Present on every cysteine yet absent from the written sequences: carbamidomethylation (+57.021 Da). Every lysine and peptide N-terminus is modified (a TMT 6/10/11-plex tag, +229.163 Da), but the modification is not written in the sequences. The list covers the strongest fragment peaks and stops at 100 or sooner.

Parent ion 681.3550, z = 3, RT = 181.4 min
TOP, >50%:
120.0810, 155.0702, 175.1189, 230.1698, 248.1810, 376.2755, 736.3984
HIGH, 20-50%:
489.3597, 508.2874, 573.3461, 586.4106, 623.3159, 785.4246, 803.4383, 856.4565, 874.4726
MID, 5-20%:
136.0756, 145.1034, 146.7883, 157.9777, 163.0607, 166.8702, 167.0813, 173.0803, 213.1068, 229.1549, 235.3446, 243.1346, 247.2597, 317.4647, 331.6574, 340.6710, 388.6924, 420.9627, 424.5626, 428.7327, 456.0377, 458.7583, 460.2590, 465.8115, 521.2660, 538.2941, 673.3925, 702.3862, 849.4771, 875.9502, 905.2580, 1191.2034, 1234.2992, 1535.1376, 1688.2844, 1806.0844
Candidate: TELETAMGMIIDVFSR, probability 0.99
Modifications: only the fixed ones
Backbone bonds with an ion: 10 of 15
Protein's organism: Homo sapiens
Order taken from the database: T1-E2, M7-M9, V13-S15
Matched peaks:
175.12: y1
508.29: y4
623.32: y5
736.40: y6
849.48: y7
460.26: b2
573.35: b3
702.39: b4
803.44: b5
874.47: b6
785.42: b5-H2O
856.46: b6-H2O
120.08: imm F
230.17: cleaved tag

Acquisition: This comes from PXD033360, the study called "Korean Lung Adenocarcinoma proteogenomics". Species of origin: Homo sapiens. Sample conditions: material: lung tissue; clinical group: never-smoker lung adenocarcinoma without EGFR or ALK alteration; extract: tryptic peptides, high-pH reversed-phase fraction, global proteome; fraction: 19. Enzyme: trypsin. These are HCD spectra acquired on Q Exactive.